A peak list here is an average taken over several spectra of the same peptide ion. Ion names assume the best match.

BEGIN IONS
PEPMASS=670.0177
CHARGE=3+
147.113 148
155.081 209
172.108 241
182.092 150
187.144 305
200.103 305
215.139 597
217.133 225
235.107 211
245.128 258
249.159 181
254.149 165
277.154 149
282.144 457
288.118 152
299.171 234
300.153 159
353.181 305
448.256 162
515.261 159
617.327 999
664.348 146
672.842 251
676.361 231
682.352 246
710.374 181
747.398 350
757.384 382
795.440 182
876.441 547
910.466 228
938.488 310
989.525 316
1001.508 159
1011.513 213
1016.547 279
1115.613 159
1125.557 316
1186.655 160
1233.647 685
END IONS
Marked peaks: 147.113 = y1, 676.361 = y6, 747.398 = y7, 876.441 = y8, 989.525 = y9, 1233.647 = y11, 617.327 = y11 2+, 200.103 = b2, 299.171 = b3, 672.842 = y12-H2O 2+, 182.092 = b2-H2O, 282.144 = b3-NH3, 353.181 = b4-NH3, 515.261 = b5-H2O, 757.384 = b7-H2O, 1001.508 = b9-H2O, 172.108 = a2, 217.133 = internal-PF-CO, 235.107 = internal-AY, 245.128 = internal-PF, 249.159 = internal-YL-CO, 277.154 = internal-YL, 288.118 = internal-EAS
Leading candidate: QAVAYLEPFIEASKEQGK (prob. 90%)
PTMs: none
Formula: C91H142N22O29
Bond coverage: 8 of 17

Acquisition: This sample is of Escherichia coli origin. Fragmentation = HCD.